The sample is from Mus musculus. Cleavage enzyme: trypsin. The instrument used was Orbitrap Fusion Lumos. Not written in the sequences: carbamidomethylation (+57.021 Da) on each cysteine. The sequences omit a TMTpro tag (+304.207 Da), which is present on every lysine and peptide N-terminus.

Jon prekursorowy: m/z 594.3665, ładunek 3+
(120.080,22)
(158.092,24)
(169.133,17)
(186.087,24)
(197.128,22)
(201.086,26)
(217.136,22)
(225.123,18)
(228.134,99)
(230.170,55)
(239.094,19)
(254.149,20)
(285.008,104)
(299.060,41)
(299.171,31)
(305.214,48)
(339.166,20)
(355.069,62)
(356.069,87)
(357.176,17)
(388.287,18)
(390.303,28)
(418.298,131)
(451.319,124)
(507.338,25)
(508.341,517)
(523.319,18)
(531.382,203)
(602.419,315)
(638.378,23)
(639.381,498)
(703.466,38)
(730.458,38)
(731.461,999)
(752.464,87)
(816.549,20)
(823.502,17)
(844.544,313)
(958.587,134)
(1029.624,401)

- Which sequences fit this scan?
  LLAELNAIMGK 0.99

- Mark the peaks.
  158.092 int. NA-CO, 186.087 int. NA, 201.086 int. AE, 228.134 int. LN, 299.171 int. LNA, 305.214 cleaved tag, 339.166 int. ELN-H2O, 357.176 int. ELN, 390.303 a1, 418.298 b1, 451.319 y1, 508.341 y2, 531.382 b2, 602.419 b3, 639.381 y3, 703.466 a4, 731.461 b4, 752.464 y4, 816.549 a5, 823.502 y5, 844.544 b5, 958.587 b6, 1029.624 b7

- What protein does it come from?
  MORC family CW-type zinc finger protein 3 (Morc3, F7BJB9), residues 181 to 191.

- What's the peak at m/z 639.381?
  The peak at m/z 639.381 is y3: the last 3 residues (MGK), charge 1+.